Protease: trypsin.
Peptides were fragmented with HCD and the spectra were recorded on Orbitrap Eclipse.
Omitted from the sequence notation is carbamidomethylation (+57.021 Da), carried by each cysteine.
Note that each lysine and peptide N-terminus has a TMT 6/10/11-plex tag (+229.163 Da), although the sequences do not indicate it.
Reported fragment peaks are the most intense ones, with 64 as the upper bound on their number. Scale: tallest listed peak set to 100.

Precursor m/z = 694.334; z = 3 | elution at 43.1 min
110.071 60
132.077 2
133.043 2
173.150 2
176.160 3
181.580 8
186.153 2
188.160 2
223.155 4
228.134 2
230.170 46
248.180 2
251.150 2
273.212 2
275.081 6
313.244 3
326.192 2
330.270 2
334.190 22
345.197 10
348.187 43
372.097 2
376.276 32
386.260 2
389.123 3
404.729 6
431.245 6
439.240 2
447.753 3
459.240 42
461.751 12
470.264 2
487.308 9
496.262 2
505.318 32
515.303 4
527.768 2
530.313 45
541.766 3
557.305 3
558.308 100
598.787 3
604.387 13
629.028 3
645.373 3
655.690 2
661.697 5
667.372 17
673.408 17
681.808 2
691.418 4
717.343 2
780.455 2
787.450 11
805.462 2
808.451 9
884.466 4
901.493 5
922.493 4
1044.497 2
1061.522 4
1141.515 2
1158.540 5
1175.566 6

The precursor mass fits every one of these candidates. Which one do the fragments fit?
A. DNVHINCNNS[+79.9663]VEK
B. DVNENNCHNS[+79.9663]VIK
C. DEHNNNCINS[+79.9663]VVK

A fits best.

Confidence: 99%
Labelled peaks: imm. H (110.071) | imm. C(cam) (133.043) | internal HI-CO (223.155) | internal IN (228.134) | tag ion (230.170) | internal HI (251.150) | internal NC (275.081) | b1 (345.197) | b4(2+) (348.187) | y1 (376.276) | internal NCN (389.123) | b5(2+) (404.729) | a2 (431.245) | b2 (459.240) | b6(2+) (461.751) | y2-H2O (487.308) | y2 (505.318) | a3 (530.313) | b7(2+) (541.766) | b3 (558.308) | b8(2+) (598.787) | y3 (604.387) | y4-H3PO4 (673.408) | a5 (780.455) | y5-H3PO4 (787.450) | b5 (808.451) | y6-H3PO4 (901.493) | b6 (922.493) | y7-H3PO4 (1061.522) | y8-H3PO4 (1175.566)